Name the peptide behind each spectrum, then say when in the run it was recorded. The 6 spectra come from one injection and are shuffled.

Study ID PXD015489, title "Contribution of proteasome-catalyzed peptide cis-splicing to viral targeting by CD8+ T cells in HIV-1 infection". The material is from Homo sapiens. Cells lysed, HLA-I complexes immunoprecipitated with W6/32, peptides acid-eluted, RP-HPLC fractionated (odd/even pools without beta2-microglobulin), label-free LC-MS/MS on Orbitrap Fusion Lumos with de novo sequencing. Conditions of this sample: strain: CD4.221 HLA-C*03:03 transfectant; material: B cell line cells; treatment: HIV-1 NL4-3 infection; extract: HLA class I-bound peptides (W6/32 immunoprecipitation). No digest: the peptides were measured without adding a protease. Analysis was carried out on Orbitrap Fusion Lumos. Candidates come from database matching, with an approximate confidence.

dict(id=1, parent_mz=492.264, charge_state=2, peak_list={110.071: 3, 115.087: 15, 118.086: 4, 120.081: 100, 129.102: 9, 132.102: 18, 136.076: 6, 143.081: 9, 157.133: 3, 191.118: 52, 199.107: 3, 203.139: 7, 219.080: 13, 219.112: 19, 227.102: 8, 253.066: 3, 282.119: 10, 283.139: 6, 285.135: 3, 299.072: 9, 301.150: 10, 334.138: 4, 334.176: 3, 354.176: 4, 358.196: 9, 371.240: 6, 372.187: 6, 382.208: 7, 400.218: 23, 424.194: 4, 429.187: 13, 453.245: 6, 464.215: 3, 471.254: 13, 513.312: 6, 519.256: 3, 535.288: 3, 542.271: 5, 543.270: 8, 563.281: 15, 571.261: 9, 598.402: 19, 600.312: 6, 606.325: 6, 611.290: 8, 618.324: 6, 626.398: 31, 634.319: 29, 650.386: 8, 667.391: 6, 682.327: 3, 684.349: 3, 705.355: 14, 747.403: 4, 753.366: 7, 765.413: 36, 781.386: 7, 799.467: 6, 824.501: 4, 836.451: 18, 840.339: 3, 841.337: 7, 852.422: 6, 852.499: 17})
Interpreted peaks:
132.102,y1 +L
203.139,y2 +A
650.386,y6
765.413,y7 +D
836.451,y8 +A
219.112,b2 +FA
334.138,b3 +D
519.256,b5 +GK
618.324,b6 +V
781.386,b7 +Y
852.422,b8 +A
747.403,y7-H2O
600.312,b6-H2O
301.150,b6-NH3(2+)
191.118,a2
334.176,internal-VYA
372.187,internal-ADGK
400.218,internal-DGKV
120.081,Imm-F
136.076,Imm-Y
Candidate: FADGKVYAL
Estimated probability: 99%
tR = 68.4 min

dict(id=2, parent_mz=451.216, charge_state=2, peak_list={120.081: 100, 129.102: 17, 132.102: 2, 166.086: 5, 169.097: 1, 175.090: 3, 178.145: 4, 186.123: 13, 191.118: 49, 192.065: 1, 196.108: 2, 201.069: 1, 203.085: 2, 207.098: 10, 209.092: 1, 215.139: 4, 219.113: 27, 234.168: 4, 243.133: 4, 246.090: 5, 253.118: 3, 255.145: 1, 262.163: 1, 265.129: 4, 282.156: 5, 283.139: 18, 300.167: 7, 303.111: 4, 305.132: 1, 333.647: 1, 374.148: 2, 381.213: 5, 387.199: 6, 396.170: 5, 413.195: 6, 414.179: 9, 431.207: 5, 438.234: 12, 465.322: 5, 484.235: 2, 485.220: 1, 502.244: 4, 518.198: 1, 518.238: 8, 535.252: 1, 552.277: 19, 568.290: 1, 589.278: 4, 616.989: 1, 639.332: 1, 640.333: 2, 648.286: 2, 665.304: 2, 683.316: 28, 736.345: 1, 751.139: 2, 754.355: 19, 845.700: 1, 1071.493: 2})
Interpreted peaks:
166.086,y1 +F
253.118,y2 +S
381.213,y3 +K
438.234,y4 +G
552.277,y5 +N
683.316,y6 +M
754.355,y7 +A
219.113,b2 +FA
736.345,b7
535.252,y5-NH3
665.304,y6-H2O
333.647,y6-NH3(2+)
191.118,a2
175.090,internal-AM-CO
186.123,internal-GK
203.085,internal-AM
246.090,internal-MN
300.167,internal-NGK
303.111,internal-MNG
374.148,internal-AMNG
387.199,internal-NGKS
431.207,internal-MNGK
120.081,Imm-F
Candidate: FAMNGKSF
Estimated probability: 99%
tR = 58.6 min

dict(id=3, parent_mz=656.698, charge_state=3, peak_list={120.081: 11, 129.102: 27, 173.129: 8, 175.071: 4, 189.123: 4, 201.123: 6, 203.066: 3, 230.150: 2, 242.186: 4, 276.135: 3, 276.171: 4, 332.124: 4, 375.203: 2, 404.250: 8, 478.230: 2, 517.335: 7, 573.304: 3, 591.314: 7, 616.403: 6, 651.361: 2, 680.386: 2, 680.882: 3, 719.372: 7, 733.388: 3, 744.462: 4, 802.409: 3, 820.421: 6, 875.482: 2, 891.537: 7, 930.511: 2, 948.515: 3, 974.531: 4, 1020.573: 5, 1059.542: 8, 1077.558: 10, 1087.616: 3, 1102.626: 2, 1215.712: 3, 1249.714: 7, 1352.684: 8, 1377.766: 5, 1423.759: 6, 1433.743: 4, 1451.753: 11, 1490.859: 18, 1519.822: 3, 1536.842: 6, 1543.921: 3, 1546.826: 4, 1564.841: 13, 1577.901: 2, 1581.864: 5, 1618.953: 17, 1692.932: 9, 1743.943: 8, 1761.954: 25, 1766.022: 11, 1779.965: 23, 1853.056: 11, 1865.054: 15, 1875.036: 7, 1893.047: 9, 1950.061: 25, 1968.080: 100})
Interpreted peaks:
189.123,y2 +LG
404.250,y4 +KS
517.335,y5 +L
616.403,y6 +V
744.462,y7 +Q
891.537,y8 +F
1020.573,y9 +E
1249.714,y11 +TK
1377.766,y12 +Q
1490.859,y13 +L
1618.953,y14 +K
1766.022,y15 +F
1853.056,y16 +S
203.066,b2 +DS
478.230,b4 +FK
591.314,b5 +L
719.372,b6 +Q
820.421,b7 +T
948.515,b8 +K
1077.558,b9 +E
1352.684,b11 +FQ
1451.753,b12 +V
1564.841,b13 +L
1692.932,b14 +K
1779.965,b15 +S
1893.047,b16 +L
680.386,y12-H2O(2+)
680.882,y12-NH3(2+)
332.124,b3-H2O
573.304,b5-H2O
802.409,b7-H2O
930.511,b8-H2O
1059.542,b9-H2O
1433.743,b12-H2O
1546.826,b13-H2O
1761.954,b15-H2O
1875.036,b16-H2O
175.071,a2
1423.759,a12
1536.842,a13
1865.054,a16
1968.080,p
173.129,internal-SL-CO
201.123,internal-SL
230.150,internal-TK
242.186,internal-KL
276.135,internal-FQ
276.171,internal-FK
375.203,internal-FQV
120.081,Imm-F
Candidate: DSFKLQTKEFQVLKSLG
Estimated probability: 99%
tR = 82.5 min

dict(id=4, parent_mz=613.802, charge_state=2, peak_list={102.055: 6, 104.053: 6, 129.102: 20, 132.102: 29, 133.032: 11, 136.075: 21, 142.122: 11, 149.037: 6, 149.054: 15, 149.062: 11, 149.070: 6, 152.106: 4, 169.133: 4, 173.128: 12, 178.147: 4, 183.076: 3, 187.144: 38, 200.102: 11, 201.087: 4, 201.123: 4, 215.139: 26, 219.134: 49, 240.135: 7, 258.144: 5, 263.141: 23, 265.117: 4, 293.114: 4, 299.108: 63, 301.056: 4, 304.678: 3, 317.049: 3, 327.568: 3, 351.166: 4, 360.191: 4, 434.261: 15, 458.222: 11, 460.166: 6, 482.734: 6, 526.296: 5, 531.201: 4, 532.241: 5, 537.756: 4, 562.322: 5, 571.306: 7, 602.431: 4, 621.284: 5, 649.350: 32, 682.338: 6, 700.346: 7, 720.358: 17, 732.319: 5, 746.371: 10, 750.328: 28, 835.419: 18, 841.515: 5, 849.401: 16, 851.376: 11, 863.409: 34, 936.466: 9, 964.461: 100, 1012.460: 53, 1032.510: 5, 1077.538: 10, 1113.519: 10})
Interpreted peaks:
263.141,y2 +LM
720.358,y6
849.401,y7 +E
1012.460,y8 +Y
1113.519,y9 +T
215.139,b2 +LT
835.419,b7
964.461,b8 +E
482.734,b8(2+)
1077.538,b9 +L
360.191,b3-H2O
746.371,b6-H2O
187.144,a2
936.466,a8
183.076,internal-EA-H2O
201.087,internal-EA
240.135,internal-EK-H2O
258.144,internal-EK
265.117,internal-TY
293.114,internal-YE
458.222,internal-EKEA
102.055,Imm-E
104.053,Imm-M
136.075,Imm-Y
Candidate: LTYEKEAELM
Estimated probability: 99%
tR = 67.2 min

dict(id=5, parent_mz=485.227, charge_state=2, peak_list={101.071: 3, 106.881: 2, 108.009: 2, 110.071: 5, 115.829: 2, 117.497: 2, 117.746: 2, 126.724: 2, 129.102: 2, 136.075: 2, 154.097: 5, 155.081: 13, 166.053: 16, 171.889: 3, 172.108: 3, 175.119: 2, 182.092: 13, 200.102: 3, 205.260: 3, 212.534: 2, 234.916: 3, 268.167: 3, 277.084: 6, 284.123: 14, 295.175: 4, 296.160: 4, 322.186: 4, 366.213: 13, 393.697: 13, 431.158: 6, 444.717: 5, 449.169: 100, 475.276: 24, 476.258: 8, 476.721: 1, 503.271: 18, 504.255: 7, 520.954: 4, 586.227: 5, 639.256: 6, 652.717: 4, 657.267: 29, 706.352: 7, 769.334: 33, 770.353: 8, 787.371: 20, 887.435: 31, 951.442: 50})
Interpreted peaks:
166.053,y1 +M[Oxidation]
449.169,y4 +PGE
586.227,y5 +H
657.267,y6 +A
770.353,y7 +I
200.102,b2 +QA
277.084,y2-H2O
431.158,y4-H2O
639.256,y6-H2O
706.352,y7-CH4SO
182.092,b2-H2O
295.175,b3-H2O
296.160,b3-NH3
366.213,b4-H2O
503.271,b5-H2O
504.255,b5-NH3
787.371,b8-NH3
393.697,b8-H2O(2+)
101.071,a1
172.108,a2
155.081,internal-PG
284.123,internal-PGE
322.186,internal-IAH
110.071,Imm-H
Candidate: QAIAHPGEM[Oxidation]
Estimated probability: 99%
tR = 26.5 min

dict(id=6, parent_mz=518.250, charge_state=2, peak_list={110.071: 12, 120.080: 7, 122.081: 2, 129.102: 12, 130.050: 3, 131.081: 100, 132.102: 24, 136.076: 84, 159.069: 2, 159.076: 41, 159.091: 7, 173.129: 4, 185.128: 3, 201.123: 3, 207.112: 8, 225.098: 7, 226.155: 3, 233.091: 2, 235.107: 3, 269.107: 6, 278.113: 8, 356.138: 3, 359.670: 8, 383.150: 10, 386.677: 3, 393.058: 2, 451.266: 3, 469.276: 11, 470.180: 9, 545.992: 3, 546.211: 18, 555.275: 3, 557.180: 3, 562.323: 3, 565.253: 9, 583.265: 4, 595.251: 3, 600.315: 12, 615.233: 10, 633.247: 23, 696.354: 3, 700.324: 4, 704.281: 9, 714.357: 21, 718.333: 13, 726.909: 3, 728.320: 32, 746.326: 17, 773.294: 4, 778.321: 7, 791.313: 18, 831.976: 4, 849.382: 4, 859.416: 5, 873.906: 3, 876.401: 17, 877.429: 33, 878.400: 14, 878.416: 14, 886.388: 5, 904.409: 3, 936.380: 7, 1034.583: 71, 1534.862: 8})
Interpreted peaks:
132.102,y1 +L
469.276,y4 +HSI
600.315,y5 +M
714.357,y6 +N
877.429,y7 +Y
159.076,b2 +SA
704.281,b6
791.313,b7 +S
451.266,y4-H2O
696.354,y6-H2O
859.416,y7-H2O
886.388,b8-H2O
131.081,a2
173.129,internal-SI-CO
201.123,internal-SI
207.112,internal-AY-CO
225.098,internal-HS
235.107,internal-AY
269.107,internal-MH
278.113,internal-YN
356.138,internal-MHS
383.150,internal-NMH
470.180,internal-NMHS
546.211,internal-YNMH
110.071,Imm-H
136.076,Imm-Y
Candidate: SAYNMHSIL
Estimated probability: 99%
tR = 71.0 min